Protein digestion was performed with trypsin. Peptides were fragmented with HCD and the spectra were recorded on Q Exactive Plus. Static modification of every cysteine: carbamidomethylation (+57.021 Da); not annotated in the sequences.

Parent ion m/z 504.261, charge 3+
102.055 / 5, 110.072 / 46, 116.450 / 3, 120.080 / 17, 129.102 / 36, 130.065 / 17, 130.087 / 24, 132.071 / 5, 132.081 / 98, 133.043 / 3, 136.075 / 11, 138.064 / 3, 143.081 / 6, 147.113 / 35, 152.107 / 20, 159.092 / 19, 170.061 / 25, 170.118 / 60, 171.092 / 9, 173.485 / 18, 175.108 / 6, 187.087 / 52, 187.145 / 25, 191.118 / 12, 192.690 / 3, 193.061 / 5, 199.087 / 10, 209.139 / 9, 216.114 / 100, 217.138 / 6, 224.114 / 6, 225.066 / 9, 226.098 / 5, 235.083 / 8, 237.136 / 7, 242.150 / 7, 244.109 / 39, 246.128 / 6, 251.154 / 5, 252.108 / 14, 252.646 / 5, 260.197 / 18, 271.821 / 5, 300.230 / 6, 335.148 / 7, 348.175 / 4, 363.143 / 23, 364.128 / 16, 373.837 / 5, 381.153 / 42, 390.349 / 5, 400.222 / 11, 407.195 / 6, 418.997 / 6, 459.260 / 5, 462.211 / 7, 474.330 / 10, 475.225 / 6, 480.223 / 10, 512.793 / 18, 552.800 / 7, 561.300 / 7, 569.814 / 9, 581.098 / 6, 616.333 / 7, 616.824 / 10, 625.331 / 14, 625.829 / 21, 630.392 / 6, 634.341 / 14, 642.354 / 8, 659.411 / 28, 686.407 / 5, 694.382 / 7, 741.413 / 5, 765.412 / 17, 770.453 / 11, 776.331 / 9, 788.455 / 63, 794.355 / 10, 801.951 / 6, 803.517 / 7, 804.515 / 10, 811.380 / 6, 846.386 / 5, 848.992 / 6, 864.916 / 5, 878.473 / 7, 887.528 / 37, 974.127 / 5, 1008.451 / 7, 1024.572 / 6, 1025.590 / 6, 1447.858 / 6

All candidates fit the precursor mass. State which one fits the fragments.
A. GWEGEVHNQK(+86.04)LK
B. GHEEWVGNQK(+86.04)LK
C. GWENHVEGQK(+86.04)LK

C.

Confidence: probable
Ion assignments:
147.113 y1
260.197 y2
474.330 y3
659.411 y5
788.455 y6
887.528 y7
1024.572 y8
512.793 y8^2+
569.814 y9^2+
634.341 y10^2+
244.109 b2
129.102 y1-H2O
130.087 y1-NH3
770.453 y6-H2O
561.300 y9-NH3^2+
625.331 y10-H2O^2+
625.829 y10-NH3^2+
226.098 b2-H2O
216.114 a2
363.143 int(ENH-H2O)
381.153 int(ENH)
400.222 int(GQK(+86.04))
480.223 int(ENHV)
102.055 imm E
110.072 imm H
159.092 imm W